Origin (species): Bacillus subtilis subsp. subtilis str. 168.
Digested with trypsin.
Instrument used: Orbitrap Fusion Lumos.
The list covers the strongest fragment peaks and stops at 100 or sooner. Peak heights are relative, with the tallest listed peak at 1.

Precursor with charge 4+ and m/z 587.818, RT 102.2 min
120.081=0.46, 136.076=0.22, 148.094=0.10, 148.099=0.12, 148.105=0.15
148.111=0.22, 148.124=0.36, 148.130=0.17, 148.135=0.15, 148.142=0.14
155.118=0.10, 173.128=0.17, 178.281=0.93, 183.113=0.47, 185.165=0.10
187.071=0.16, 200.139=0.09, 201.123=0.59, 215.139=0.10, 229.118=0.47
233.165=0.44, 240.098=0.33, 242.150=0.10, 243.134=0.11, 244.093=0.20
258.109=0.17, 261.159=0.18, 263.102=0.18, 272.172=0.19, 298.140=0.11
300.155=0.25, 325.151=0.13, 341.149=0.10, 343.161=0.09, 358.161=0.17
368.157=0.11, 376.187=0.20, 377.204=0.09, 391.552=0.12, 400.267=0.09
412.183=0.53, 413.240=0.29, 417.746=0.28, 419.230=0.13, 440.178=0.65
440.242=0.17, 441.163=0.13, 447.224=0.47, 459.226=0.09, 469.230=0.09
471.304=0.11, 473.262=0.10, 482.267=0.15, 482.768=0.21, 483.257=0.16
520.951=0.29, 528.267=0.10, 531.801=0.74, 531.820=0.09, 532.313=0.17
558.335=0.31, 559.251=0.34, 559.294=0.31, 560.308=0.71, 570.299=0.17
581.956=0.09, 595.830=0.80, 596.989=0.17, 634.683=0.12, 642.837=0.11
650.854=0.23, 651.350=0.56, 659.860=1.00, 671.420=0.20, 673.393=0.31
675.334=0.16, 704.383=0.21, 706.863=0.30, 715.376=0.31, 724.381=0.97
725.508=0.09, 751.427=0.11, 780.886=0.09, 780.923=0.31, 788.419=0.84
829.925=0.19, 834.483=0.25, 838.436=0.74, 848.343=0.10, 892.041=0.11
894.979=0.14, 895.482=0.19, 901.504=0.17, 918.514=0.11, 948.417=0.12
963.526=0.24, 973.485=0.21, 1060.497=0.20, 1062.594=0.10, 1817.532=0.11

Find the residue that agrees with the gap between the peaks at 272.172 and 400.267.
The separation is 128.095, consistent with lysine (K) at residue mass 128.095.

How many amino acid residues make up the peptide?
Its length is 20 residues.

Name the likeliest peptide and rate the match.
LFDALIDIEQQVEYLSAKPR, probability 99%

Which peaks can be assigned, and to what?
120.081 -> immonium F; 136.076 -> immonium Y; 173.128 -> internal LS-CO; 183.113 -> internal LS-H2O; 187.071 -> internal DA; 200.139 -> internal AK; 201.123 -> internal LS; 215.139 -> internal IE-CO; 229.118 -> internal ID; 233.165 -> a2+; 240.098 -> internal EQ-H2O; 243.134 -> internal IE; 258.109 -> internal EQ; 261.159 -> b2+; 263.102 -> internal FD; 272.172 -> y2+; 300.155 -> internal DAL; 358.161 -> internal DIE; 376.187 -> b3+; 400.267 -> y3+; 413.240 -> internal DALI; 417.746 -> y7++; 419.230 -> a4+; 440.242 -> y11+++; 447.224 -> b4+; 471.304 -> y4+; 473.262 -> y8-H2O++; 482.267 -> y8++; 483.257 -> y12+++; 520.951 -> y13+++; 531.801 -> y9++; 532.313 -> a5+; 558.335 -> y5+; 559.294 -> y14+++; 560.308 -> b5+; 595.830 -> y10++; 596.989 -> y15+++; 634.683 -> y16+++; 650.854 -> y11-H2O++; 651.350 -> y11-NH3++; 659.860 -> y11++; 671.420 -> y6+; 673.393 -> b6+; 715.376 -> y12-H2O++; 724.381 -> y12++; 780.923 -> y13++; 788.419 -> b7+; 829.925 -> y14-NH3++; 834.483 -> y7+; 838.436 -> y14++; 894.979 -> y15++; 895.482 -> y15++ iso1; 901.504 -> b8+; 963.526 -> y8+; 1062.594 -> y9+

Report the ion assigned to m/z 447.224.
mz=447.224; ion=b4+; description=the first 4 residues (LFDA), charge 1+